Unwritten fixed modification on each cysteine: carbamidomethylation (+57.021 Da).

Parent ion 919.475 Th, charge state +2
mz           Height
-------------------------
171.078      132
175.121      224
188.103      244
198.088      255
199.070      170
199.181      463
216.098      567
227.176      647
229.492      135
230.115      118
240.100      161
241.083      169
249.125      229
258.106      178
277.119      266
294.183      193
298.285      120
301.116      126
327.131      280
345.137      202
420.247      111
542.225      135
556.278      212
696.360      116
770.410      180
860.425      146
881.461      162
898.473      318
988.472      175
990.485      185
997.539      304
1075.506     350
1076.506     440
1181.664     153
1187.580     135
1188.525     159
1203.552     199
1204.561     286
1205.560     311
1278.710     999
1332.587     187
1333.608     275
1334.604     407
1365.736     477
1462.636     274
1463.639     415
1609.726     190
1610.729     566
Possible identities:
1) NTEQSPALVQTIDFFK	0.99
Mods: none
Formula: C83H128N20O27
Calculated mass: 1836.9258 Da
Share of listed intensity explained: 37%
Bond coverage: 10 of 15
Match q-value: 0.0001
Residues the ladder does not order: N1-T2, A7-L8, T11-I12, D13-F14, F15-K16
Ions assigned:
188.103 a2
198.088 b2-H2O
199.070 b2-NH3
216.098 b2
294.183 y2
327.131 b3-H2O
345.137 b3
542.225 b5-H2O
556.278 y4
770.410 y6
898.473 y7
997.539 y8
1181.664 y10
1278.710 y11
1365.736 y12

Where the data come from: The sample: organism: Plasmodium falciparum; strain: NF54; extract: streptavidin pull-down of biotinylated proteins; method: nanoLC-MS/MS Orbitrap Exploris 480 DDA positive mode. Peptides were generated by digestion with trypsin. MS2 fragmentation method: HCD.